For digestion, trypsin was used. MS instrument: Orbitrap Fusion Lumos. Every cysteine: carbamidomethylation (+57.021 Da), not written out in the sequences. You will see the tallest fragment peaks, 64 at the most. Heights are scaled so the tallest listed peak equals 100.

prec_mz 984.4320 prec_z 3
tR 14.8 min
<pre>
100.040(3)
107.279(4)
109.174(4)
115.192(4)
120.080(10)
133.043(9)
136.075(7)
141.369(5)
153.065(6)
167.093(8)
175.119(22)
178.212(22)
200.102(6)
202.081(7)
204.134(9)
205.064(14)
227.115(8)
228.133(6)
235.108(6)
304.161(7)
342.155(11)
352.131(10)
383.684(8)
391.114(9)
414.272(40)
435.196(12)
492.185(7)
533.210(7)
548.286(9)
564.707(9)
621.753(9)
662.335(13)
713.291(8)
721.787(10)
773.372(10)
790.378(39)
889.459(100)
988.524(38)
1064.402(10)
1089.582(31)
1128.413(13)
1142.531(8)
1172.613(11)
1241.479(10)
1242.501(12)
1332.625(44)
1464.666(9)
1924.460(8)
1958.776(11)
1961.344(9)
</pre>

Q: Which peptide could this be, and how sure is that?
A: M(ox)GFCTDREDINSLCM(ox)TVVQNLMER (very strong)

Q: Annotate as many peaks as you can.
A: y7 889.459 | y6 790.378 | y8 988.524 | y9 1089.582 | y1 175.119 | b2 205.064 | b9 1128.413 | y5 662.335 | y3 435.196 | y10-CH4SO 1172.613 | b10 1241.479 | b12++ 721.787 | b3 352.131 | y6-NH3 773.372 | imm. F 120.080 | imm. C(cam) 133.043 | y4 548.286 | b9++ 564.707 | int NS 202.081 | int CTDR 533.210 | y2 304.161 | int IN 228.133

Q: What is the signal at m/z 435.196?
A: The ion at m/z 435.196 is y3, corresponding to the last 3 residues (MER), charge 1+.

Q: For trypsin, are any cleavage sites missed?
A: 1 found, after R7.

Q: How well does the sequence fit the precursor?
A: With a calculated m/z of 984.4323, the error comes to -0.3 ppm.

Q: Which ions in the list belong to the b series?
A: b2, b3, b9, b10 and b12.